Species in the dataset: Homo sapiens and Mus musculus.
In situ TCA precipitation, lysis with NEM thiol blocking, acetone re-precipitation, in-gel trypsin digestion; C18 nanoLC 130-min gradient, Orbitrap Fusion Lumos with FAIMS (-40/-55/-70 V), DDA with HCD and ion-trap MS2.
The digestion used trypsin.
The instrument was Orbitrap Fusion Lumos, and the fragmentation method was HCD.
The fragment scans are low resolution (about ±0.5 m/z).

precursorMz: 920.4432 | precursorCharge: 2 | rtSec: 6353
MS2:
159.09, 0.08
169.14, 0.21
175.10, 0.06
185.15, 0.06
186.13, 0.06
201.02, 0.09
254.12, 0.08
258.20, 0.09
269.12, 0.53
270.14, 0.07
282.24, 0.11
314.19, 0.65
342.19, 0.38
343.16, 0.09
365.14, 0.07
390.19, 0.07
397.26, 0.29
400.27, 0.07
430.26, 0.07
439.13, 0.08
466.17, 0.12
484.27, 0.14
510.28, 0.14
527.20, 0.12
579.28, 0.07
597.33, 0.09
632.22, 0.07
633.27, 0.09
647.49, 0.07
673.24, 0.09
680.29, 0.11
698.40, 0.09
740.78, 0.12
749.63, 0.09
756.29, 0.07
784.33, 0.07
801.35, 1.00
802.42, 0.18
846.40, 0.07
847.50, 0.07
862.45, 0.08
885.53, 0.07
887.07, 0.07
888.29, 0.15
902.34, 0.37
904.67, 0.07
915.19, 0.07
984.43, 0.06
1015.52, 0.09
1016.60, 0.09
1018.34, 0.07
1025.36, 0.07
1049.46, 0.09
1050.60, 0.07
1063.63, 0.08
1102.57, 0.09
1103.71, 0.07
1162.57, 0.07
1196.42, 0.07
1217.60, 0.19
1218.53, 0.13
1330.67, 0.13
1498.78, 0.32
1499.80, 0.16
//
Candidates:
- C[Nethylmaleimide]IPALDSLTPANEDQK 99%
Modifications: N-ethylmaleimide on C1
Theoretical neutral mass: 1838.8720 Da
Precursor error: -0.1 ppm
Backbone bonds with an ion: 10 of 15
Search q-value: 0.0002
Protein match: 60 kDa heat shock protein, mitochondrial (HSPD1, P10809)
Position in protein: 447-462
Measured neutral mass: 1838.872 Da
Ion assignments: 390.19: y3 | 633.27: y5 | 801.35: y7 | 902.34: y8 | 1015.52: y9 | 1102.57: y10 | 1217.60: y11 | 1330.67: y12 | 1498.78: y14 | 342.19: b2 | 439.13: b3 | 510.28: b4 | 258.20: y2-17 | 784.33: y7-17 | 885.53: y8-17 | 201.02: a1 | 314.19: a2 | 802.42: y7+i | 1103.71: y10+i | 1218.53: y11+i | 1499.80: y14+i